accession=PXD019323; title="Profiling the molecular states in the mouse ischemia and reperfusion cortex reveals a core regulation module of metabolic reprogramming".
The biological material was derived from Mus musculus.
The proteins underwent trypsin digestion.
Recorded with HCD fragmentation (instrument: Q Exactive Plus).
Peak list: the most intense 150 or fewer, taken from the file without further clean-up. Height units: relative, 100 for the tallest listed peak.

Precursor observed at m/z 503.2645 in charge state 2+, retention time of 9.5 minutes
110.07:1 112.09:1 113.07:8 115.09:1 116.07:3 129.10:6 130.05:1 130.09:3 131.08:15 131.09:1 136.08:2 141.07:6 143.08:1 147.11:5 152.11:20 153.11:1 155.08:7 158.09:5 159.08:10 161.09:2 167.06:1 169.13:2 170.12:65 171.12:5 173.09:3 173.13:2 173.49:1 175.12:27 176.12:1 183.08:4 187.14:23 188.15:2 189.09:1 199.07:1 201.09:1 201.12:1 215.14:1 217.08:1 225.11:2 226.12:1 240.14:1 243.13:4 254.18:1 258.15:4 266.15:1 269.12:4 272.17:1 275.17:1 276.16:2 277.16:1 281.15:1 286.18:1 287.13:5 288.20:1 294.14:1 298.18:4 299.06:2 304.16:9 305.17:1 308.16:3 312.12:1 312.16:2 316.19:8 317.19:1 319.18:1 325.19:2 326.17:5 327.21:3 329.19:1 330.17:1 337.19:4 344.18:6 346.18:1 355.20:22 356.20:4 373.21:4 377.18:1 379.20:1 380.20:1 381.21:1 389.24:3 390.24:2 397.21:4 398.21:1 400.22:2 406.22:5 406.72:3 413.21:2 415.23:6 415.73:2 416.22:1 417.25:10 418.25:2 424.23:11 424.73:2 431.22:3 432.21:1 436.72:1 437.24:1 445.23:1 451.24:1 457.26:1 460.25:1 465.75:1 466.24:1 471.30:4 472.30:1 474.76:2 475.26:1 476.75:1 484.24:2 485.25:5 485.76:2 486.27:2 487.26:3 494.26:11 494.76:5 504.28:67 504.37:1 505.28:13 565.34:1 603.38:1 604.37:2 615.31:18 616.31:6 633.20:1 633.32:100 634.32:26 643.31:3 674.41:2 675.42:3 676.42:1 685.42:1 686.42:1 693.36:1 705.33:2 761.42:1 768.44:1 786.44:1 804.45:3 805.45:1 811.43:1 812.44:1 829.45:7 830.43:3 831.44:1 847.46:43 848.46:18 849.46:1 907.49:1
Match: GTK[+86.0368]ESLER, probability 90%
Modified residues: hydroxyisobutyrylation on K3
Formula: C41H72N12O17
Calculated monoisotopic mass: 1004.5138 Da
Precursor mass error: +0.6 ppm
Share of listed intensity explained: 55%
Ions assigned: 112.09 [immonium R-NH3], 131.08 [a2], 141.07 [b2-H2O], 158.09 [y1-NH3], 159.08 [b2], 173.13 [int(SL-CO)], 175.12 [y1], 176.12 [y1+i], 189.09 [int(ES-CO)], 199.07 [int(ES-H2O)], 201.12 [int(SL)], 215.14 [int(LE-CO)], 217.08 [int(ES)], 243.13 [int(LE)], 287.13 [y2-NH3], 298.18 [int(TK[+86.0368]-H2O)], 304.16 [y2], 305.17 [y2+i], 308.16 [y5-H2O²⁺], 312.16 [int(ESL-H2O)], 316.19 [int(TK[+86.0368])], 317.19 [int(TK[+86.0368])+i], 326.17 [int(K[+86.0368]E-H2O)], 330.17 [int(ESL)], 344.18 [int(K[+86.0368]E)], 355.20 [b3-H2O], 356.20 [b3-H2O+i], 373.21 [b3], 400.22 [y3-NH3], 413.21 [int(K[+86.0368]ES-H2O)], 415.23 [y6-H2O²⁺], 415.73 [y6-H2O²⁺+i], 417.25 [y3], 418.25 [y3+i], 424.23 [y6²⁺], 424.73 [y6²⁺+i], 431.22 [int(K[+86.0368]ES)], 445.23 [int(TK[+86.0368]E)], 465.75 [y7-H2O²⁺], 466.24 [y7-NH3²⁺], 474.76 [y7²⁺], 475.26 [y7²⁺+i], 484.24 [b4-H2O], 486.27 [y4-H2O], 487.26 [y4-NH3], 494.26 [p-H2O²⁺], 494.76 [p-H2O²⁺+i], 615.31 [y5-H2O], 616.31 [y5-H2O+i], 633.32 [y5], 634.32 [y5+i], 829.45 [y6-H2O], 830.43 [y6-NH3], 831.44 [y6-NH3+i], 847.46 [y6], 848.46 [y6+i], 849.46 [y6+2i]